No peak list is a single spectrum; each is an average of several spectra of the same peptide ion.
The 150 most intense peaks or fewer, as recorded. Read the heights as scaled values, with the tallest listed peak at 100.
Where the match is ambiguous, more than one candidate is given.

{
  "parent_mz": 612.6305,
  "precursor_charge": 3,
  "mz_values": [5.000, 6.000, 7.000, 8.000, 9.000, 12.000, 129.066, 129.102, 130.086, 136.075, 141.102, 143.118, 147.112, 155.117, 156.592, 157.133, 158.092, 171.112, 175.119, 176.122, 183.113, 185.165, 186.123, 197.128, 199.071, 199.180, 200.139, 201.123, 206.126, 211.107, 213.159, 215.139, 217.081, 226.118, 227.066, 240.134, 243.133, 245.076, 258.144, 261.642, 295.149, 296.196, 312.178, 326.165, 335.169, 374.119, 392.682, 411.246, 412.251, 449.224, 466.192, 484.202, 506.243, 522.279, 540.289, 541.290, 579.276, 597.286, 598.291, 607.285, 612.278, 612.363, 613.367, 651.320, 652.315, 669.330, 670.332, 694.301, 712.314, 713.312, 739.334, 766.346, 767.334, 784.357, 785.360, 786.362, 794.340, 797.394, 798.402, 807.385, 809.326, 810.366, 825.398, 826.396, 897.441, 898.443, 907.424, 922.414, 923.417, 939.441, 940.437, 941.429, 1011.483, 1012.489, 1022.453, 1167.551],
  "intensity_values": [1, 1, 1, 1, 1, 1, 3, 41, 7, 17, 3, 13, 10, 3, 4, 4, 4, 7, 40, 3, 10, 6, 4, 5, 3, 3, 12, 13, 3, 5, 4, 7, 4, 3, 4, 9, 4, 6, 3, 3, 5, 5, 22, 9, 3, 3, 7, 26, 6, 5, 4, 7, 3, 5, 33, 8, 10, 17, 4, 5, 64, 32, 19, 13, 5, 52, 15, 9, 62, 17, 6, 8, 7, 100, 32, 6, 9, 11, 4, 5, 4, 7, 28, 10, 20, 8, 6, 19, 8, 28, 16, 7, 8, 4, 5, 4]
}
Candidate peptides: {"Q(pyro)DEKLDINIDEEVHR": 0.99}
Molecular formula: C77H122N22O30 | Calculated monoisotopic mass: 1834.8697 Da | Matched intensity: 69% | Source protein: Acetyl-coenzyme A carboxylase carboxyl transferase subunit alpha (accA, P0ABD5) | Residues: 28-42
Identified fragments:
y2++: 156.592
y1-NH3: 158.092
y1: 175.119
y1 13C: 176.122
a2: 199.071
y3++: 206.126
int(DE-CO): 217.081
b2: 227.066
int(EK-H2O): 240.134
int(DE): 245.076
int(EK): 258.144
y4-H2O++: 261.642
y2-NH3: 295.149
y2: 312.178
y5-H2O++: 326.165
y5++: 335.169
int(DEE): 374.119
y6++: 392.682
y3: 411.246
y3 13C: 412.251
y7++: 449.224
b4-H2O: 466.192
b4: 484.202
y8++: 506.243
y4-H2O: 522.279
y4: 540.289
y4 13C: 541.290
b5-H2O: 579.276
b5: 597.286
b5 13C: 598.291
y5-H2O: 651.320
y5-H2O 13C: 652.315
y5: 669.330
y5 13C: 670.332
b6-H2O: 694.301
b6: 712.314
b6 13C: 713.312
y6-H2O: 766.346
y6-NH3: 767.334
y6: 784.357
y6 13C: 785.360
y6 13C2: 786.362
a7: 797.394
a7 13C: 798.402
b7-H2O: 807.385
b7: 825.398
b7 13C: 826.396
y7: 897.441
y7 13C: 898.443
b8-NH3: 922.414
b8-NH3 13C: 923.417
b8: 939.441
b8 13C: 940.437
b8 13C2: 941.429
y8: 1011.483
y8 13C: 1012.489
b10: 1167.551

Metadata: Taxon: Escherichia coli. Dissociation method: HCD.